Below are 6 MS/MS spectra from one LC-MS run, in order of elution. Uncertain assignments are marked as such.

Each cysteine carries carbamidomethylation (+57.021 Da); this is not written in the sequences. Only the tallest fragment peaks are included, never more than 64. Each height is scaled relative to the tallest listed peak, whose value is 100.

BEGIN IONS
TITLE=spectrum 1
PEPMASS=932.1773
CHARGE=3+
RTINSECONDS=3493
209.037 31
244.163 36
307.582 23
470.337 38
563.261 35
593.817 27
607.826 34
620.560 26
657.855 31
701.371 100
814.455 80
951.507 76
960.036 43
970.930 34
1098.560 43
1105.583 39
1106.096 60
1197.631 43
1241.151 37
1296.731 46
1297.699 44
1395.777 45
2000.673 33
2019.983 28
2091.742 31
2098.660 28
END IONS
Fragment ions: 701.371 is y7+ | 814.455 is y8+ | 951.507 is y9+ | 1098.560 is y10+ | 1197.631 is y11+ | 1296.731 is y12+ | 1395.777 is y13+ | 960.036 is y18++ | 1105.583 is y21++ | 1241.151 is y24++
Likeliest peptide: AIKPSSPGHPLNQAVVVFHLGGNVAQR with an M+1 precursor [0.90]
Formula: C125H201N39O34 | Matched intensity: 51% | Backbone bonds with an ion: 10 of 26 | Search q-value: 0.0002 | Measured neutral mass: 2793.510 Da (M+1 peak)

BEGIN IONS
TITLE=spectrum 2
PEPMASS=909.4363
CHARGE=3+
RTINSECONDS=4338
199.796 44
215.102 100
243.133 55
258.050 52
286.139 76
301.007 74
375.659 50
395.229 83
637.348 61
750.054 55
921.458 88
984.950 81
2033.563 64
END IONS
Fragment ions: 395.229 is y3+ | 637.348 is y5+ | 984.950 is y18++ | 215.102 is b2+ | 286.139 is b3+ | 243.133 is LE internal
Likeliest peptide: VDASTGLLESDQEGEGDKGTVELFTK with an M+1 precursor [0.60]
Measured neutral mass: 2725.287 Da (M+1 peak)

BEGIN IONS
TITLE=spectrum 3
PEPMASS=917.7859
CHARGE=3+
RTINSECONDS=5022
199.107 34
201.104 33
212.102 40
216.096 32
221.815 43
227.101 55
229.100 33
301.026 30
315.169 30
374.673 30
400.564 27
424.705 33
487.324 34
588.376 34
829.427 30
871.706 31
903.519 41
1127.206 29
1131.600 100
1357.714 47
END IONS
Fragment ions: 487.324 is y5+ | 588.376 is y6+ | 903.519 is y9+ | 1131.600 is y11+ | 1357.714 is y13+
Likeliest peptide: YGTIQDSIAASASQPEPMESVTVAVAK with an M+1 precursor [0.60]
Measured neutral mass: 2750.336 Da (M+1 peak)

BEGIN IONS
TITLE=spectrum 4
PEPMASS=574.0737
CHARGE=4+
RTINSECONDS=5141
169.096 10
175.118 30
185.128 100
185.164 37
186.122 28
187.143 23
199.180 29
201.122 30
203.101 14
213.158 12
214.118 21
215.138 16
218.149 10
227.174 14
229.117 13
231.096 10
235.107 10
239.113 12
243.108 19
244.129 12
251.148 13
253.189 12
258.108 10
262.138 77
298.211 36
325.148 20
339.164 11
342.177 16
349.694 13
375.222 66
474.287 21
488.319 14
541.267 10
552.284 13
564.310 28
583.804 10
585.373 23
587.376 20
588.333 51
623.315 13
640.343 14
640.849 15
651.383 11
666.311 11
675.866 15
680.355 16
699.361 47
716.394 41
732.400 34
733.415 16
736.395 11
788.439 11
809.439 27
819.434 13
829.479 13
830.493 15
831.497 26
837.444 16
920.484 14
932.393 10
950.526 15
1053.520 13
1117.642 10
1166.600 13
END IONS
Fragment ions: 262.138 is y2+ | 375.222 is y3+ | 474.287 is y4+ | 588.333 is y5+ | 716.394 is y6+ | 829.479 is y7+ | 185.128 is b2+ | 298.211 is b3+ | 732.400 is b13++ | 244.129 is y2-H2O+ | 699.361 is y6-NH3+ | 349.694 is y6-H2O++ | 950.526 is b17-H2O++ | 342.177 is QNV internal
Likeliest peptide: LAILDEHKLTITDIQNVIDK with an M+1 precursor [0.90]
Formula: C102H174N26O33 | Matched intensity: 40% | Backbone bonds with an ion: 8 of 19 | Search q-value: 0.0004 | Measured neutral mass: 2292.266 Da (M+1 peak)

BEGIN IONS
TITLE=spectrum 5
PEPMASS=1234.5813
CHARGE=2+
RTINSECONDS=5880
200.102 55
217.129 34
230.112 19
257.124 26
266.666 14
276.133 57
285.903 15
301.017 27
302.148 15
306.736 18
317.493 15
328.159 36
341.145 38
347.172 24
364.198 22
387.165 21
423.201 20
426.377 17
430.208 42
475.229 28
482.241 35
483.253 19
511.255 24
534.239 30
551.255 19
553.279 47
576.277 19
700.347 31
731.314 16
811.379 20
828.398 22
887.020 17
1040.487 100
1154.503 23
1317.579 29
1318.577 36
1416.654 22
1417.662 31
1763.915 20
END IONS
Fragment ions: 482.241 is y4+ | 553.279 is y5+ | 700.347 is y6+ | 828.398 is y7+ | 1040.487 is y9+ | 1154.503 is y10+ | 1317.579 is y11+ | 1416.654 is y12+ | 200.102 is b3+ | 328.159 is b4+ | 475.229 is b5+ | 811.379 is y7-NH3+ | 257.124 is GAQ internal | 276.133 is FAG internal | 341.145 is PDQ internal | 347.172 is AQF internal | 423.201 is QFF internal | 551.255 is QFFQ internal | 1318.577 is y11+ iso1 | 1417.662 is y12+ iso1
Likeliest peptide: AGAQFFQTQAVYNPDQFAGFMK with an M+2 precursor [0.90]
Formula: C114H160N28O32S | Matched intensity: 63% | Backbone bonds with an ion: 11 of 21 | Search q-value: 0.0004 | Measured neutral mass: 2467.148 Da (M+2 peak)

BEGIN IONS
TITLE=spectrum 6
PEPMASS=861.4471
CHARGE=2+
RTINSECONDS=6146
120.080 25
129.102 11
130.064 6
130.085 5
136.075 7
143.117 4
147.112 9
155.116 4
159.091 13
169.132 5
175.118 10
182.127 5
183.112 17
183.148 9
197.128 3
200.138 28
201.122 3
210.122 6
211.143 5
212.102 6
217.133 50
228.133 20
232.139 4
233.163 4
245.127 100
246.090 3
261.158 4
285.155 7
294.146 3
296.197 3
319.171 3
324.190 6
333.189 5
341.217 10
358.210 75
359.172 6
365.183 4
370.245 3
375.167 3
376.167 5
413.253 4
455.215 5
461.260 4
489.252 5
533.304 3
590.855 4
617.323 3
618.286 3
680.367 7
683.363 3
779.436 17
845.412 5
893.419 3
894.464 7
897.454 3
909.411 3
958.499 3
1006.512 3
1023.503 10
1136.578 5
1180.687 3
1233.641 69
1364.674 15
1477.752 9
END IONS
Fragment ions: 175.118 is y1+ | 232.139 is y2+ | 319.171 is y3+ | 533.304 is y5+ | 680.367 is y6+ | 779.436 is y7+ | 894.464 is y8+ | 1023.503 is y9+ | 1136.578 is y10+ | 1233.641 is y11+ | 617.323 is y11++ | 1364.674 is y12+ | 1477.752 is y13+ | 245.127 is b2+ | 358.210 is b3+ | 489.252 is b4+ | 217.133 is a2+ | 183.112 is IS-H2O internal | 183.148 is PI-CO internal | 201.122 is IS internal | 211.143 is PI internal | 233.163 is FL-CO internal | 261.158 is FL internal | 120.080 is immonium F
Likeliest peptide: PFLMPIEDVFTISGR [0.99]
Formula: C80H124N18O22S | Error: -3.6 ppm | Matched intensity: 66% | Backbone bonds with an ion: 12 of 14 | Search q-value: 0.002 | Measured neutral mass: 1720.880 Da

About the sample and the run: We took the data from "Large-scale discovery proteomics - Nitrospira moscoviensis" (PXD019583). The sample comes from Nitrospira moscoviensis. Conditions of this sample: run type: fraction series; strain: M-1; genome: NZ_CP011801.1; material: cells; medium: NOB mineral salts medium with nitrite; setting: membrane bioreactor, steady state; extract: soluble protein fraction, high pH reversed-phase fractionated; fraction: high pH fraction 8. Protease for the digest: trypsin. The experiment used Q Exactive as its mass spectrometer.